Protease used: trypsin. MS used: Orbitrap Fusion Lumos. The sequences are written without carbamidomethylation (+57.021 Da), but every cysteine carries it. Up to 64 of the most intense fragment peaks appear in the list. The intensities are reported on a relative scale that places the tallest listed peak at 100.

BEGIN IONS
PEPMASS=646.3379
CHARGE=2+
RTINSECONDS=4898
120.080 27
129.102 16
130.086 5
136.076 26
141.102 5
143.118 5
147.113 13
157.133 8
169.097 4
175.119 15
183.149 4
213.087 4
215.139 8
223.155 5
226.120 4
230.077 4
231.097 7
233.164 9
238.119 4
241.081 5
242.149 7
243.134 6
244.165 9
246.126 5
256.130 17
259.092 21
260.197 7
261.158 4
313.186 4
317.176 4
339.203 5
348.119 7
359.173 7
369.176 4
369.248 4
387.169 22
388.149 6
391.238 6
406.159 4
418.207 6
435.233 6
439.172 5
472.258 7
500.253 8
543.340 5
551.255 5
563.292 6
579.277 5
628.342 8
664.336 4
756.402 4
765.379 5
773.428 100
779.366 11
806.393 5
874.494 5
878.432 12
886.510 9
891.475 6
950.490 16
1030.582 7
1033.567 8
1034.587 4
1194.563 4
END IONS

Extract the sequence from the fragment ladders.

The precursor m/z of 646.3379 at charge 2+ translates to a neutral mass of 1290.661 Da.

Take water plus a proton (19.018) as the start and read the y series from the C-terminus:
y1 175.119: +156.101 = R
y3 435.233: +260.114 = maybe L/I + M(+15.99), or P + Y; order not shown
y4 563.292: +128.059 = Q
y6 773.428: +210.136 = maybe L/I + P; order not shown
y7 886.510: +113.082 = L/I
From the end of the y ladder to the whole peptide (MH+): 405.16 = a gap of unknown composition

The b series goes from the N-terminus, and its starting value is a proton (1.007):
b2 259.092: +258.085 = a mass that would fit E + E
b3 406.159: +147.067 = F

Reading, N- to C-terminus: [258.085]FL[210.136]Q[260.114]R (unresolved stretches are given as masses). I and L are not distinguished.

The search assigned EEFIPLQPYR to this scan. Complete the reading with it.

258.085 = EE (calculated 258.085)
210.136 = PL (calculated 210.137)
260.114 = PY (calculated 260.116)
Calculated mass 1290.661 Da; observed 1290.661 Da.

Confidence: firm
Peak assignments:
m/z 773.43: y6
m/z 120.08: immonium F
m/z 136.08: immonium Y
m/z 259.09: b2
m/z 175.12: y1
m/z 886.51: y7
m/z 233.16: internal-FI-CO
m/z 242.15: internal-LQ
m/z 231.10: a2
m/z 418.21: y3-NH3
m/z 435.23: y3
m/z 388.15: b3-H2O
m/z 563.29: y4
m/z 339.20: internal-PLQ
m/z 241.08: b2-H2O
m/z 756.40: y6-NH3
m/z 226.12: internal-QP
m/z 261.16: internal-FI
m/z 406.16: b3